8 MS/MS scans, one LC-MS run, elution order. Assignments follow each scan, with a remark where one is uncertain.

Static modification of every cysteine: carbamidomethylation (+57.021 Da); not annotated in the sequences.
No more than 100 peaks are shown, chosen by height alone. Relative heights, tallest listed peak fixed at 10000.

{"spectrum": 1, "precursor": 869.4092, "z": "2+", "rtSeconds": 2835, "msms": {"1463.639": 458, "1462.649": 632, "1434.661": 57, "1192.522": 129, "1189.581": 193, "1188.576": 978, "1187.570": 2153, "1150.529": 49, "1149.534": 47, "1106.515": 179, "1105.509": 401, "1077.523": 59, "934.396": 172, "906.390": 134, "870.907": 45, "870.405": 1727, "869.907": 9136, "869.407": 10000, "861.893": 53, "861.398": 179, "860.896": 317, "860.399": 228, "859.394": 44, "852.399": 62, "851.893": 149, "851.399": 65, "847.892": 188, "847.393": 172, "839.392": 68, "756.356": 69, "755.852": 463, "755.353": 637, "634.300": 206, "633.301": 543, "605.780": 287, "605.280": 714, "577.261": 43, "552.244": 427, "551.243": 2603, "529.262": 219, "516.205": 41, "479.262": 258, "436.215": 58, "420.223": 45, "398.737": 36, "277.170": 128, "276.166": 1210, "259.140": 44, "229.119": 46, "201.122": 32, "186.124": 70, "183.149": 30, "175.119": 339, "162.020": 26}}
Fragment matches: no assignments
Potential peptides: unidentified
Precursor neutral mass: 1736.804 Da

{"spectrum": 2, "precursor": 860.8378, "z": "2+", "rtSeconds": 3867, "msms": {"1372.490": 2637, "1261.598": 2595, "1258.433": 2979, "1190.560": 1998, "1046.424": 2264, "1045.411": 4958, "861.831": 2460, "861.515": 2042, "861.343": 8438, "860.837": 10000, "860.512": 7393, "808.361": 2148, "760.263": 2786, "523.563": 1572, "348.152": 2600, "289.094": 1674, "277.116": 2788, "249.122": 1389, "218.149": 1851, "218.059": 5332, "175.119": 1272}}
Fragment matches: 860.84 = parent(2+); 861.34 = parent(2+) isotope; 218.06 = b2; 1045.41 = y8; 1258.43 = b10; 760.26 = y6; 1372.49 = b11; 218.15 = y2; 289.09 = b3
Potential peptides:
#1 GCAQCVWVCDNMAK + a sodium ion in place of a proton (+21.982 Da) (site open) (strong)
Precursor neutral mass: 1719.661 Da

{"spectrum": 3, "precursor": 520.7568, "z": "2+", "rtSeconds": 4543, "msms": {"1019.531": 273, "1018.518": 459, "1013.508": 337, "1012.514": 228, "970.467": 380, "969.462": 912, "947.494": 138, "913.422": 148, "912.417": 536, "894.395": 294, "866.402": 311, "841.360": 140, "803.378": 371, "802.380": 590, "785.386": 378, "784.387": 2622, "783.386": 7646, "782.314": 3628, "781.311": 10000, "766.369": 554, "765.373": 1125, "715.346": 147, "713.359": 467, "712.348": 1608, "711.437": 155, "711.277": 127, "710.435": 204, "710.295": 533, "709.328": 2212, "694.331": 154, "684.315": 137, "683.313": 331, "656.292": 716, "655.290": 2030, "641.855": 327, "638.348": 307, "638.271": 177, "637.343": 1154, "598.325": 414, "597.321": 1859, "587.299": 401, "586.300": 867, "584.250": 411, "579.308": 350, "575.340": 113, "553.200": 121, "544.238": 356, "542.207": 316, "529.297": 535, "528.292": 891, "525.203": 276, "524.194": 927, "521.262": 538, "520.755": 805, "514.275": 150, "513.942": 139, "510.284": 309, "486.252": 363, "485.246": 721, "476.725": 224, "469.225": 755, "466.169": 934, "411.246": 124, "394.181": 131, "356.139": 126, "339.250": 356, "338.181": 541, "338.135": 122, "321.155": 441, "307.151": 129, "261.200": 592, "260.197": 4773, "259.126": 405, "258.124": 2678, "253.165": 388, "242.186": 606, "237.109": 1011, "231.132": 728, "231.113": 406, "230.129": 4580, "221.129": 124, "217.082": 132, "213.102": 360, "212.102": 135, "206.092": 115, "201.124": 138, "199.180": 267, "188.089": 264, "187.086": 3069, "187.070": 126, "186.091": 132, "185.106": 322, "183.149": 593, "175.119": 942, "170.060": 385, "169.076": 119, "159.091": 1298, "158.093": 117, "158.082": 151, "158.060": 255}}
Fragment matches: 781.31 = b7; 783.39 = y7; 260.20 = y2; 230.13 = a2; 782.31 = b7 isotope; 258.12 = b2; 784.39 = y7 isotope; 712.35 = y6; 159.09 = immonium W; 765.37 = y7-18; 466.17 = b4; 969.46 = y8; 520.76 = parent(2+); 231.13 = a2 isotope; 242.19 = y2-18; 261.20 = y2 isotope; 259.13 = b2 isotope; 970.47 = y8 isotope; 785.39 = y7 2nd isotope; 866.40 = a8; 894.40 = b8; 525.20 = a5; 476.73 = y8-17(2+); 694.33 = y6-18; 201.12 = internal SL; 553.20 = b5; 575.34 = y5
Potential peptides:
#1 AWADSLDLK with a sodium ion in place of a proton (+21.982 Da) (unlocalised) (strong)
Precursor neutral mass: 1039.499 Da

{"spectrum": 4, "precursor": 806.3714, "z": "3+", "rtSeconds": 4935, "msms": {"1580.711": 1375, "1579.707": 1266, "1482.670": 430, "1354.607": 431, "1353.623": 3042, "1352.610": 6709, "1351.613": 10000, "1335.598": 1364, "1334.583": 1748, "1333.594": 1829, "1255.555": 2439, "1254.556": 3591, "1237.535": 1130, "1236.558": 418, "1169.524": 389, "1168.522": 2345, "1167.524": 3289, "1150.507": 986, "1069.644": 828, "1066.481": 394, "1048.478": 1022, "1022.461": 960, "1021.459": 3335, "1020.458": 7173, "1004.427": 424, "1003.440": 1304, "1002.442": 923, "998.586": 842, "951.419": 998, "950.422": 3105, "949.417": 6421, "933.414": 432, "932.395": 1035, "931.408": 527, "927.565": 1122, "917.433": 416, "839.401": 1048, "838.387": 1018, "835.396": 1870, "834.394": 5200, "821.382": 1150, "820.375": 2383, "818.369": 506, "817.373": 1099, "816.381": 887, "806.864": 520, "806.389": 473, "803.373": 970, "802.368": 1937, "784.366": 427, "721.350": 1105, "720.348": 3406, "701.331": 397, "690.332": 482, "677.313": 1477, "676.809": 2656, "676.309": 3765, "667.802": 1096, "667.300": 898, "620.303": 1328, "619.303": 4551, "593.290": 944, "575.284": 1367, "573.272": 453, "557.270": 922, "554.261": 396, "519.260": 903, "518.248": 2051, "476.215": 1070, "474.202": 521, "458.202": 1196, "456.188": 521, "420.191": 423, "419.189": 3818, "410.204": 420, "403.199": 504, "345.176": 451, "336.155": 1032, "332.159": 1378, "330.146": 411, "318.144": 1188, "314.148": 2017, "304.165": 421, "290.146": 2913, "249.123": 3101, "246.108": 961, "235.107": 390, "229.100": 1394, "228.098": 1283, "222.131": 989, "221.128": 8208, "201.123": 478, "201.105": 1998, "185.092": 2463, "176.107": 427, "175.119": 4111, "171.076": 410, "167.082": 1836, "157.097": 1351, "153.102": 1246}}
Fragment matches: 221.13 = a2; 619.30 = y5; 175.12 = y1; 419.19 = y3; 720.35 = y6; 249.12 = b2; 290.15 = y2; 314.15 = internal PSF-18; 332.16 = internal PSF; 575.28 = b6-18; 620.30 = y5 isotope; 228.10 = internal STG-18; 318.14 = b3-18; 721.35 = y6 isotope; 476.22 = b5-18; 336.16 = b3; 222.13 = a2 isotope; 246.11 = internal STG; 593.29 = b6; 403.20 = internal PSFA; 345.18 = internal STGV; 420.19 = y3 isotope; 330.15 = internal TPM
Potential peptides:
#1 TFSTGVNGTPMPSFADSTSIEDR (moderate)
#2 TFSTGVNGTPMPSFADSTTVDER (very weak)
Another sequence also explains some of the peaks.
Precursor neutral mass: 2416.092 Da

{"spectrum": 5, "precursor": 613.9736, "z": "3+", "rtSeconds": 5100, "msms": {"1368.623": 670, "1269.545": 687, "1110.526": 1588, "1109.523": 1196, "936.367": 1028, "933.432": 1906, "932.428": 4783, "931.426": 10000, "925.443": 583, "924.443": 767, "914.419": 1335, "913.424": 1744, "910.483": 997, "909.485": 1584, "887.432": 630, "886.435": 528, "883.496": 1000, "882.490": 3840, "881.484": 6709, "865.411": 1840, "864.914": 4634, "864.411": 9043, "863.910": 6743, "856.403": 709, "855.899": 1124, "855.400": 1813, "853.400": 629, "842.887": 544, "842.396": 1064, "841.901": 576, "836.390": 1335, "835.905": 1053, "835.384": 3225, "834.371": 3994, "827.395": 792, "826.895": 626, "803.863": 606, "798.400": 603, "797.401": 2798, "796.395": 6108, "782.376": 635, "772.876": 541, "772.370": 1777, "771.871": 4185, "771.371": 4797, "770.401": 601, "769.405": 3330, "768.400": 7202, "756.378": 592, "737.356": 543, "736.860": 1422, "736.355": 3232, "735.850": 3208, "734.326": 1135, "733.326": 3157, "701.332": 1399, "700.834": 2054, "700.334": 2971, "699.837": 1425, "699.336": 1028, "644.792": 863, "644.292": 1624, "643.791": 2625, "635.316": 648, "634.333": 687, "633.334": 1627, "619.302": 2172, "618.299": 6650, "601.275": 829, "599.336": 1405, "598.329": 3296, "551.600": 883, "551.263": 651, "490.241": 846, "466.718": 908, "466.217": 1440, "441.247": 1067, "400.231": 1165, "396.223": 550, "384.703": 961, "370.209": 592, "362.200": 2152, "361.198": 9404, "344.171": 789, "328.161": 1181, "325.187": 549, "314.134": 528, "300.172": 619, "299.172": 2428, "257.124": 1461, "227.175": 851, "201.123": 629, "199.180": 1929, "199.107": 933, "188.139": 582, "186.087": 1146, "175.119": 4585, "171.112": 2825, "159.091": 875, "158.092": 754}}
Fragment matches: no assignments
Potential peptides: no confident match
Precursor neutral mass: 1838.899 Da

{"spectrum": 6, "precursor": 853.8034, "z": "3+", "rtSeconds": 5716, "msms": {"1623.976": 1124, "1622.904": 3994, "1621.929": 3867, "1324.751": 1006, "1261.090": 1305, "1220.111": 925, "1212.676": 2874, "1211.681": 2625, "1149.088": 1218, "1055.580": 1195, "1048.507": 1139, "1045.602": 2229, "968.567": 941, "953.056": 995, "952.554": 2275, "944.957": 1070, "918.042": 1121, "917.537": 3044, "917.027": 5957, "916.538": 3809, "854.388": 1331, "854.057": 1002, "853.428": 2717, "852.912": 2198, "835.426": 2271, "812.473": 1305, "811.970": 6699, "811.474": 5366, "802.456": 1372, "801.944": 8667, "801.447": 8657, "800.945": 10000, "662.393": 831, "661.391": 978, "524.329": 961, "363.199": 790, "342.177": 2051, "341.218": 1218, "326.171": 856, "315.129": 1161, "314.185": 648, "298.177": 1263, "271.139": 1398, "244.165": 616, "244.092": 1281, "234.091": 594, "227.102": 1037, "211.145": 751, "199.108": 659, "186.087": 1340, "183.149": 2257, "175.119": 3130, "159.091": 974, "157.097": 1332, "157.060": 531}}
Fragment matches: 811.97 = y15(2+) isotope; 811.47 = y15(2+); 1621.93 = y15; 916.54 = y17(2+); 175.12 = y1; 1212.68 = y11 isotope; 1211.68 = y11; 342.18 = b4; 271.14 = b3; 157.10 = b2; 812.47 = y15(2+) 2nd isotope; 298.18 = internal IPS; 341.22 = internal LGVA; 1055.58 = y9; 315.13 = internal NAE; 1324.75 = y12; 661.39 = y5; 159.09 = immonium W; 524.33 = y4; 662.39 = y5 isotope; 314.19 = a4
Potential peptides:
#1 GVNAEWAPIPSLLGVAAVH[+15.9949]HHLVR (very weak)
Precursor neutral mass: 2558.388 Da

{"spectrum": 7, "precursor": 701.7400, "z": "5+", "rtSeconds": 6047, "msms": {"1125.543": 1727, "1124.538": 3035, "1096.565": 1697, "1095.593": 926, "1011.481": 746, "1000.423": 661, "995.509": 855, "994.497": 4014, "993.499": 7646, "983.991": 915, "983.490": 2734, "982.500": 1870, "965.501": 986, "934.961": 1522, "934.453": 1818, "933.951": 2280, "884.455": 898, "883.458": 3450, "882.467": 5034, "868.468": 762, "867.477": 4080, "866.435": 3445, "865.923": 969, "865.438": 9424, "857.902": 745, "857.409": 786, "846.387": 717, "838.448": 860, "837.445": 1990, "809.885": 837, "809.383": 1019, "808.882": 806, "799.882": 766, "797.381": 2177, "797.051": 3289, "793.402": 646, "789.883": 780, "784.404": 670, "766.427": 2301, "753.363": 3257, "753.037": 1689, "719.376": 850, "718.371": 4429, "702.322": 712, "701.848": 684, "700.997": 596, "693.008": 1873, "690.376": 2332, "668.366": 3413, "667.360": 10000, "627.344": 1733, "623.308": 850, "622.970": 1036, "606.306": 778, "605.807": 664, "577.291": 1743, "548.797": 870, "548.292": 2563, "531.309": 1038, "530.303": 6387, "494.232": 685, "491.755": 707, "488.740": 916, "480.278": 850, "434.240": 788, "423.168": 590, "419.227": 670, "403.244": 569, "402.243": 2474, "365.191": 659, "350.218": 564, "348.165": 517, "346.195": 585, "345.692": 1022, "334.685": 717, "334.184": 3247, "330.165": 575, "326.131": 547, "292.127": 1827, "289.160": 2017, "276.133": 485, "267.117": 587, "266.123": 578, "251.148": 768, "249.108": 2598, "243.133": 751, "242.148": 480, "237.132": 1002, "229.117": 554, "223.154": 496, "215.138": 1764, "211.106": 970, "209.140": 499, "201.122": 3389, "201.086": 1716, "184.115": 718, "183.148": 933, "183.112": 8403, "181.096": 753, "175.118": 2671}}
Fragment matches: no assignments
Potential peptides: none found
Precursor neutral mass: 3503.664 Da

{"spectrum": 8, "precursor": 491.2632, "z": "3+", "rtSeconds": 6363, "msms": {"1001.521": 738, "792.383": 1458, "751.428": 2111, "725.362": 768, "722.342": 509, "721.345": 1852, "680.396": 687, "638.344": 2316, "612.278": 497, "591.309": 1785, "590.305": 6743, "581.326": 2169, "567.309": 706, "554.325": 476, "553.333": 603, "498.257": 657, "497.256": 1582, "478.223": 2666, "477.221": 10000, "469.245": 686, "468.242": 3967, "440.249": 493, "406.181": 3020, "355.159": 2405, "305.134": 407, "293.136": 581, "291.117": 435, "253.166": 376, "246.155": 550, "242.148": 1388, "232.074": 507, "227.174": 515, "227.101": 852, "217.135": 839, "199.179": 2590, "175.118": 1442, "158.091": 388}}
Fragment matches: 477.22 = y4; 590.31 = y5; 468.24 = internal PE[+14.0157]QV; 406.18 = y3; 478.22 = y4 isotope; 638.34 = internal PE[+14.0157]QVVA; 581.33 = b5; 751.43 = b7; 721.35 = y6; 591.31 = y5 isotope; 792.38 = y7; 175.12 = y1; 567.31 = internal PE[+14.0157]QVV; 680.40 = b6; 469.25 = internal PE[+14.0157]QV isotope; 553.33 = a5; 246.16 = y2; 722.34 = y6 isotope; 232.07 = internal AC; 158.09 = y1-17
Potential peptides:
#1 IPE[+14.0157]QVVAMLACAR (weak)
Precursor neutral mass: 1470.768 Da

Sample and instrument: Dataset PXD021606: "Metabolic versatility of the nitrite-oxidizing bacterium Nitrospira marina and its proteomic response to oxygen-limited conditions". The biological source of the sample is Nitrospira marina Nb-295. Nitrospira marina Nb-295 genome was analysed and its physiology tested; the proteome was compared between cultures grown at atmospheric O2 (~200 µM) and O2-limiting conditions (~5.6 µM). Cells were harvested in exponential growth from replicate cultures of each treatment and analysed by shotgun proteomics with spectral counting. Recorded for this sample: strain: Nb-295; material: cells. Digestion was done with trypsin. Measured on Q Exactive.